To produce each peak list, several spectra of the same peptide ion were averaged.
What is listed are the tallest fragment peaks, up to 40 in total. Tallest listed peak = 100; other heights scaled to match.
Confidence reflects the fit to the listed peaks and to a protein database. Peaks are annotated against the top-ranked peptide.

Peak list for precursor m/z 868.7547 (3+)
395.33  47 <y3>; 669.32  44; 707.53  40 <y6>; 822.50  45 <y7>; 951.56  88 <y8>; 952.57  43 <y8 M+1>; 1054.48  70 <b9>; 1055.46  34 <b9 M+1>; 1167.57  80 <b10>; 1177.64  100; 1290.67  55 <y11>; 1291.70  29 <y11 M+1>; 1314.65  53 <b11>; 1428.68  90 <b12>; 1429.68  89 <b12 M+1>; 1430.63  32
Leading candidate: SPVNDHPFC(cam)LFNPQEDAQIL(+6)EK (probable)
Calculated mass: 2603.2422 Da
Intensity explained: 81%
Taxon: Escherichia coli

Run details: The origin of the sample is Escherichia coli. Which fragmentation method? HCD. The fragment scans are low resolution (about ±0.5 m/z).